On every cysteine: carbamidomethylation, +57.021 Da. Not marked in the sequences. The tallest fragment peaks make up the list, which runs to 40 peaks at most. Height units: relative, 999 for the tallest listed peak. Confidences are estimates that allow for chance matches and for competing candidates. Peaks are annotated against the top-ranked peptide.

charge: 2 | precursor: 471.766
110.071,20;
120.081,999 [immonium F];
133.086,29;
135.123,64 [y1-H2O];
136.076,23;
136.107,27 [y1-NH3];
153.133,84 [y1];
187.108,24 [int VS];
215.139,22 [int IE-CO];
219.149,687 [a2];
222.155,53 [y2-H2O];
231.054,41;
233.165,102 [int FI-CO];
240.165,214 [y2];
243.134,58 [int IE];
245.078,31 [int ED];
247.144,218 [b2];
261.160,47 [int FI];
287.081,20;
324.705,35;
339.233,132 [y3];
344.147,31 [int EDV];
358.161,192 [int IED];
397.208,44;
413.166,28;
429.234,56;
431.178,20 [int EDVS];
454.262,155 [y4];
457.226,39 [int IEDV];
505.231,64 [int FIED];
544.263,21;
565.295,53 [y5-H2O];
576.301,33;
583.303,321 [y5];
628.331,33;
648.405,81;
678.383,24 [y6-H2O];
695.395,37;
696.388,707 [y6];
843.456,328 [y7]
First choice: VFIEDVSK(+6)
Posterior probability: 0.99
Next best: none
Chemical formula: C37[13C]6H69N9O14; Intensity explained: 90%; Backbone bonds with an ion: 7 of 7; Protein's organism: Mus musculus; Order not fixed by the main ion series: none

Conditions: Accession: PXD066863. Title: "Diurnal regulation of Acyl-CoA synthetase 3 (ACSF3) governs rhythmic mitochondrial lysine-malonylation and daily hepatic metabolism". The biological source of the sample is Mus musculus. The sample: material: liver; genotype: Acsf3 knockdown (sh-Acsf3); time: 21 hour; extract: anti-malonyl-lysine antibody enrichment; spike-in: heavy SILAC liver reference mix. The protease used was trypsin. MS/MS on Orbitrap Exploris 480, fragmentation by HCD.